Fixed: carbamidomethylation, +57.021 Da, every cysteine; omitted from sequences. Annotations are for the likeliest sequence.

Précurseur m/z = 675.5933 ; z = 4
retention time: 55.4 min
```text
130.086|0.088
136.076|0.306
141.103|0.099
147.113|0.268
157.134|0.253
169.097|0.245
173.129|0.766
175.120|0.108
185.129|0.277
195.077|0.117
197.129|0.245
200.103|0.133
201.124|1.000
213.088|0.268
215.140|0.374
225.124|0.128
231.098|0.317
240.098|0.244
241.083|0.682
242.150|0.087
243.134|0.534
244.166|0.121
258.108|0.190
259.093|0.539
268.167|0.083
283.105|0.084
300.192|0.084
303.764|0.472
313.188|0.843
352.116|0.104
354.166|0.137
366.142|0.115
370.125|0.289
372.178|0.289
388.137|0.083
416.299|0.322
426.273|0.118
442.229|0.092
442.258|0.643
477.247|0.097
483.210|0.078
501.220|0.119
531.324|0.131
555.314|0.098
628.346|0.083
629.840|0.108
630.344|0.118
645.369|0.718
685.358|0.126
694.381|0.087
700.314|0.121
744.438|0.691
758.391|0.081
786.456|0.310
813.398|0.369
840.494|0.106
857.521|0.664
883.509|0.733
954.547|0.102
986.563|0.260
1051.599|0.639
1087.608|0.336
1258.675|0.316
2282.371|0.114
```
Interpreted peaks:
147.113 y1 +K
416.299 y3 +RL
531.324 y4 +D
645.369 y5 +N
744.438 y6 +V
857.521 y7 +L
986.563 y8 +E
1087.608 y9 +T
1258.675 y11 +GN
629.840 y11^2
758.391 y13^2 +EQ
185.129 b2 +IA
313.188 b3 +Q
426.273 b4 +L
555.314 b5 +E
813.398 b7 +EE
130.086 y1-NH3
628.346 y5-NH3
840.494 y7-NH3
685.358 y12-NH3^2
157.134 a2
354.166 int. LEE-H2O
370.125 int. EEE-H2O
372.178 int. LEE
388.137 int. EEE
442.229 int. AQLE
501.220 int. LEEE
630.344 y11^2+i
Candidate peptides:
  IAQLEEELEEEQGNTELVNDRLK, probability 99%
Formula: C113H187N31O45
Mass error: +5.3 ppm
Explained intensity: 42%
Backbone bonds with an ion: 15 of 22
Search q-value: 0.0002
Organism: Equus caballus
Precursor neutral mass: 2698.344 Da
Residues whose order the peaks leave open: I1-A2, L8-E10, E11-Q12, G13-N14, R21-L22

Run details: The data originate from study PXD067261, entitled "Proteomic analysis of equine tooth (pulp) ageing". The origin of the sample is Equus caballus. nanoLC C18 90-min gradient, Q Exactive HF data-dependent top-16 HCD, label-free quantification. The peptides come from proteins digested with trypsin. Measurements were performed with Q Exactive HF as the instrument.